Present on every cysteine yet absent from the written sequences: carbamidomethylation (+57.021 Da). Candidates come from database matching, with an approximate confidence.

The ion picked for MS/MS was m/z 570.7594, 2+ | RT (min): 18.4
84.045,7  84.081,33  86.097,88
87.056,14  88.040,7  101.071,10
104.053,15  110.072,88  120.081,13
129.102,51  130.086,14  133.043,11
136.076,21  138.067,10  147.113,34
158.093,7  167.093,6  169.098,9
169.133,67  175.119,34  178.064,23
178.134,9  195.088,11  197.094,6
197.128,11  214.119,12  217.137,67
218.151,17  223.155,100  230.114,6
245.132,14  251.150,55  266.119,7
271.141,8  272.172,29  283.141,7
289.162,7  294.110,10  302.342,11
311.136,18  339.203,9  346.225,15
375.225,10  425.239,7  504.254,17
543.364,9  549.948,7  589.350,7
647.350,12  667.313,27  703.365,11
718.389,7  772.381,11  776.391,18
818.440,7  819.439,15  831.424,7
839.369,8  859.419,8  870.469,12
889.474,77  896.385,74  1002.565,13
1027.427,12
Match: IMGGDYGASNR
Reliability: 0.99
Modified residues: none; Elemental formula: C46H73N15O17S; Calculated mass: 1139.5030 Da; Mass error: +1.1 ppm; Share of listed intensity explained: 30%; Bond coverage: 7 of 10; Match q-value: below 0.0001; Measured neutral mass: 1139.504 Da
Interpreted peaks:
86.10: immonium L/I
87.06: immonium N
88.04: immonium D
104.05: immonium M
136.08: immonium Y
158.09: y1-NH3
175.12: y1
217.14: a2
245.13: b2
289.16: y2
504.25: y5
667.31: y6
839.37: y8
896.39: y9
1027.43: y10

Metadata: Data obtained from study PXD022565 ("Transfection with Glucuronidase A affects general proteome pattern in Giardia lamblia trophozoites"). Sample organism: Giardia duodenalis assemblage B. Recorded for this sample: strain: WBC6; material: trophozoites; genotype: wild type (untransfected); medium: modified TYI-S-33. The digestion used trypsin. The spectra come from Q Exactive HF, and fragmentation was by HCD.